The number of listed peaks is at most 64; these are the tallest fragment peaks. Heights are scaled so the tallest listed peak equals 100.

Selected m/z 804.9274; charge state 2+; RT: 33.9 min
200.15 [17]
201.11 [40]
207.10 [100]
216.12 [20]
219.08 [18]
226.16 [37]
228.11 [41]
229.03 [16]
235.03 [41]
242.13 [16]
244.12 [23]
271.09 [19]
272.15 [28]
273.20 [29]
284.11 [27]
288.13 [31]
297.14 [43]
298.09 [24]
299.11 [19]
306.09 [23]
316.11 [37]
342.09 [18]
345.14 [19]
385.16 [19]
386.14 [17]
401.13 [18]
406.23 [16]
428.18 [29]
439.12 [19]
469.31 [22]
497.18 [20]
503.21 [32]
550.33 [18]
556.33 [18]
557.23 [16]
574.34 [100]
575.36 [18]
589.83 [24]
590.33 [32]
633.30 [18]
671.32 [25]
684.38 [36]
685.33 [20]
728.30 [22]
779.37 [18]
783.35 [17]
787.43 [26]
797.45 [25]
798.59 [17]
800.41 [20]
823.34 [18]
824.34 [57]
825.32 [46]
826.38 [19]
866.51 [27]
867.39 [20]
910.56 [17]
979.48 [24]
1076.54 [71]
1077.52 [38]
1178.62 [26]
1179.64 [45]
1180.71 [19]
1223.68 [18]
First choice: AVGASFPLYEPAKMK
Reliability: firm
Error: +1.3 ppm
Backbone bonds with an ion: 7 of 14
From protein: Proliferation marker protein Ki-67 (MKI67, P46013)
Protein positions: 332-346
Fragment matches:
ion	m/z
a3	200.15
b3	228.11
a4	271.09
y3	406.23
y5-H2O	556.33
y5	574.34
y5 M+1	575.36
y7	866.51
y8	979.48
y9	1076.54
y9 M+1	1077.52
y10	1223.68

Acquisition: Sample: Homo sapiens. Streptavidin-agarose affinity purification of biotinylated proteins from one 15 cm dish; on-bead tryptic digestion; LC-MS/MS on LTQ Orbitrap with 45 or 60 min gradients; MaxQuant analysis. Sample conditions: strain: HEK293A; material: cells; genotype: co-transfected NTD-RRP1B and CTD-PP1g split TurboID; treatment: biotin labeling; time: 4 h biotin labeling; extract: streptavidin affinity purification, on-bead digestion. Proteins were proteolysed with trypsin. Setup: LTQ Orbitrap, HCD. Fragments were measured at unit resolution, so match them within 0.5 m/z.